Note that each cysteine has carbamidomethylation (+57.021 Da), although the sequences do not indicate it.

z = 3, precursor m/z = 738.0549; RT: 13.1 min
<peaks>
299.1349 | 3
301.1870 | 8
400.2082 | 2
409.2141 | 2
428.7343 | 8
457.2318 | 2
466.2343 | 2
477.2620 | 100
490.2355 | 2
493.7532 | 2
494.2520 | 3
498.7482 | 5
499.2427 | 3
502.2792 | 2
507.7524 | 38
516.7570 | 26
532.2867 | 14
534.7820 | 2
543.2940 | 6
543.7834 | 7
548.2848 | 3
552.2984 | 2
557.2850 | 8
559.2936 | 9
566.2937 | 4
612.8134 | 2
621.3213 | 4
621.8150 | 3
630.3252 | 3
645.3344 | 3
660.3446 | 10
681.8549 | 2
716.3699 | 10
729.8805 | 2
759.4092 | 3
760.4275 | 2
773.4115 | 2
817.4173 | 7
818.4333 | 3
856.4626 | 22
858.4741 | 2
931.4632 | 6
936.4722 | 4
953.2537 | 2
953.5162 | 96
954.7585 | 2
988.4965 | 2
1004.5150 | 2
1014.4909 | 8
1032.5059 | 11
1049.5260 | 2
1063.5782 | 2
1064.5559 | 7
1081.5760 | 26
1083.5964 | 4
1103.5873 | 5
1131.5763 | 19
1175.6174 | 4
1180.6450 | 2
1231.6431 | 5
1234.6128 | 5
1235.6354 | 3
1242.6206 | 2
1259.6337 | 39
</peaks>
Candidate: VRGSGSTATNTVQPPVTGGAAQR, probability 99%
PTMs: none
Calculated mass: 2211.1356 Da
Explained intensity: 86%
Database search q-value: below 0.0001
Taxon: Myxococcus xanthus
Neutral mass: 2211.143 Da
Assignments:
<peaks>
299.1349 | 3 = unassigned
301.1870 | 8 = unassigned
400.2082 | 2 = b9-18(2+)
409.2141 | 2 = b9(2+)
428.7343 | 8 = y9(2+)
457.2318 | 2 = b10-18(2+)
466.2343 | 2 = b10(2+)
477.2620 | 100 = y10(2+)
490.2355 | 2 = unassigned
493.7532 | 2 = unassigned
494.2520 | 3 = unassigned
498.7482 | 5 = unassigned
499.2427 | 3 = unassigned
502.2792 | 2 = y5
507.7524 | 38 = b11-18(2+)
516.7570 | 26 = b11(2+)
532.2867 | 14 = y11-18(2+)
534.7820 | 2 = unassigned
543.2940 | 6 = unassigned
543.7834 | 7 = unassigned
548.2848 | 3 = unassigned
552.2984 | 2 = unassigned
557.2850 | 8 = b12-18(2+)
559.2936 | 9 = y6
566.2937 | 4 = b12(2+)
612.8134 | 2 = unassigned
621.3213 | 4 = b13-18(2+)
621.8150 | 3 = b13-17(2+)
630.3252 | 3 = b13(2+)
645.3344 | 3 = b7
660.3446 | 10 = y7
681.8549 | 2 = unassigned
716.3699 | 10 = b8
729.8805 | 2 = unassigned
759.4092 | 3 = y8
760.4275 | 2 = unassigned
773.4115 | 2 = unassigned
817.4173 | 7 = b9
818.4333 | 3 = b17-18(2+)
856.4626 | 22 = y9
858.4741 | 2 = unassigned
931.4632 | 6 = b10
936.4722 | 4 = unassigned
953.2537 | 2 = unassigned
953.5162 | 96 = y10
954.7585 | 2 = unassigned
988.4965 | 2 = unassigned
1004.5150 | 2 = a11
1014.4909 | 8 = b11-18
1032.5059 | 11 = b11
1049.5260 | 2 = unassigned
1063.5782 | 2 = y11-18
1064.5559 | 7 = y11-17
1081.5760 | 26 = y11
1083.5964 | 4 = unassigned
1103.5873 | 5 = a12
1131.5763 | 19 = b12
1175.6174 | 4 = unassigned
1180.6450 | 2 = y12
1231.6431 | 5 = a13
1234.6128 | 5 = unassigned
1235.6354 | 3 = unassigned
1242.6206 | 2 = b13-17
1259.6337 | 39 = b13
</peaks>

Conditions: Organism of origin: Myxococcus xanthus DK 1622. Cells grown exponentially in 1% CTT broth; whole-cell SLS lysis, trypsin digest and DIA, or biotin labelling, streptavidin pull-down and on-bead digest with DDA; nanoLC C18, Orbitrap Exploris 480, HCD. Experimental condition: strain: DK1622 background; material: cells. Proteins were digested with trypsin. Instrument: Orbitrap Exploris 480 (fragmentation by HCD).